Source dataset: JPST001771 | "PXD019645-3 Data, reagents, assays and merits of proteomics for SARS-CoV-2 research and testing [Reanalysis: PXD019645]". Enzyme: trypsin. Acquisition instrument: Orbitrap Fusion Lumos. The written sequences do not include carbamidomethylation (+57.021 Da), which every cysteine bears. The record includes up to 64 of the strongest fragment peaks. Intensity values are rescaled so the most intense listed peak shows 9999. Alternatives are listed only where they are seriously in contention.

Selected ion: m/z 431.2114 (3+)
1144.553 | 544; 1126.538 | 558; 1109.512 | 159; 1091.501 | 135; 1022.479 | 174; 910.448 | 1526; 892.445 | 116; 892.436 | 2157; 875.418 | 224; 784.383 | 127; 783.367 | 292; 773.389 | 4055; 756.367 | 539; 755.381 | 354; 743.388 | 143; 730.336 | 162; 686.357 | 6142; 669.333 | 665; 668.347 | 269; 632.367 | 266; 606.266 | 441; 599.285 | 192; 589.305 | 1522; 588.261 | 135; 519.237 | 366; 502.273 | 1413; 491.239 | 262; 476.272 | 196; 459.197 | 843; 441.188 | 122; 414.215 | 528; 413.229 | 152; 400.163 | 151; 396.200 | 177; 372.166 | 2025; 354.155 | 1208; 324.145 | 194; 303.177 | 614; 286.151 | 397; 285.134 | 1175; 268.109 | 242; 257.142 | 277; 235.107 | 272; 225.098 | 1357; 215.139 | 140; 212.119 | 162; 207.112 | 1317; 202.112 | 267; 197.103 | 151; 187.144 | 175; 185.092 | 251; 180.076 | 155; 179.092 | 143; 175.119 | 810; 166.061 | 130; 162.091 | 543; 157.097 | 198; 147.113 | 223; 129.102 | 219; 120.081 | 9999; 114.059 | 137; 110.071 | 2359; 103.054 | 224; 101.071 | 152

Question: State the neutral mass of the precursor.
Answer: Evaluating 3 × (m/z − 1.00728) gives 1290.612 Da.

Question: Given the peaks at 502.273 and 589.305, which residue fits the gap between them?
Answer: With a residue mass of 87.032, serine (S) matches the gap of 87.032.

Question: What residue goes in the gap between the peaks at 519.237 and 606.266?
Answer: The residue mass of serine (S) is 87.032, which matches the gap of 87.029.

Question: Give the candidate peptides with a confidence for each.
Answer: FSFHSPSAQQR - 99%

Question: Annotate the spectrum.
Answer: 101.07 imm. Q, 110.07 imm. H, 120.08 imm. F, 157.10 internal SP-CO, 175.12 y1, 185.09 internal SP, 197.10 internal HS-CO, 207.11 a2, 225.10 internal HS, 235.11 b2, 285.13 internal FH, 286.15 y2-NH3, 303.18 y2, 354.16 internal SFH-H2O, 372.17 internal SFH, 459.20 internal SFHS, 491.24 a4, 502.27 y4, 519.24 b4, 588.26 b5-H2O, 589.31 y5, 606.27 b5, 668.35 y6-H2O, 669.33 y6-NH3, 686.36 y6, 755.38 y7-H2O, 756.37 y7-NH3, 773.39 y7, 892.44 y8-H2O, 910.45 y8, 1126.54 y10-H2O, 1144.55 y10

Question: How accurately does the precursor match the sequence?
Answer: The calculated m/z equals 431.2108; accordingly, the error equals +1.4 ppm.

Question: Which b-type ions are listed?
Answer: b2, b4 and b5.

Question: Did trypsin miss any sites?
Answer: Missed cleavages: none.